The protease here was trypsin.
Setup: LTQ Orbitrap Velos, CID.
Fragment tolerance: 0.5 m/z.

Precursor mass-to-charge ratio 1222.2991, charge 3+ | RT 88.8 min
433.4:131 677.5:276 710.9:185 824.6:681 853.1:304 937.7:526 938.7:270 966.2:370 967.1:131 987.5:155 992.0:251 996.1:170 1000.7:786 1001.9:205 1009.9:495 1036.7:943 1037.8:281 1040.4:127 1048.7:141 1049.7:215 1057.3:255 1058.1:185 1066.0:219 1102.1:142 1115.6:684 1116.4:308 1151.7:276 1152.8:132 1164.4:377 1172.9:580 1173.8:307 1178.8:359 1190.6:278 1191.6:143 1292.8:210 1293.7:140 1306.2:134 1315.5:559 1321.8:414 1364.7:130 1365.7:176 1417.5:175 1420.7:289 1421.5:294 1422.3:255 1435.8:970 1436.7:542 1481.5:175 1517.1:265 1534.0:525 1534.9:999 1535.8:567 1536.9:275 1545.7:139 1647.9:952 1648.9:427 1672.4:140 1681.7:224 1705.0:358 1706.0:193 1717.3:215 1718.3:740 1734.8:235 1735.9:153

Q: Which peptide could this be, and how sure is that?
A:
#1 (itraq8)-QAERLFENQLNGPESIVNIGDVLFTGTADGR: 99%

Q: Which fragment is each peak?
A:
| m/z | ion |
|---|---|
| 433.4 | b1 |
| 677.5 | y7 |
| 710.9 | b9^2+ |
| 824.6 | y8 or y16^2+ |
| 853.1 | b12^2+ |
| 937.7 | y9 |
| 938.7 | y9 isotope |
| 966.2 | b14^2+ |
| 1000.7 | b15-H2O^2+ or y20-H2O^2+ |
| 1009.9 | y20^2+ or b15^2+ |
| 1036.7 | y10 |
| 1037.8 | y10 isotope |
| 1049.7 | b6 |
| 1057.3 | b16-H2O^2+ |
| 1066.0 | b16^2+ |
| 1115.6 | b17^2+ |
| 1151.7 | y11 |
| 1152.8 | y11 isotope |
| 1172.9 | b18^2+ |
| 1178.8 | b7 |
| 1190.6 | y12-H2O |
| 1191.6 | y12-H2O isotope |
| 1292.8 | b8 |
| 1293.7 | b8 isotope |
| 1315.5 | b21^2+ |
| 1321.8 | y13 |
| 1364.7 | b22^2+ |
| 1420.7 | b9 |
| 1421.5 | b23^2+ |
| 1435.8 | y14 |
| 1436.7 | y14 isotope |
| 1517.1 | y28^2+ |
| 1534.0 | b10 |
| 1534.9 | y15 |
| 1535.8 | y15 isotope |
| 1545.7 | b25^2+ |
| 1647.9 | y16 or b11 |
| 1705.0 | b12 |
| 1706.0 | b12 isotope |
| 1734.8 | y17 |
| 1735.9 | y17 isotope |

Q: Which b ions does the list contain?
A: b1, b6, b7, b8, b9, b10, b12, b14, b16, b17, b18, b21, b22, b23 and b25.

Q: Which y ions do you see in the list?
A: y7, y9, y10, y11, y13, y14, y15, y17 and y28.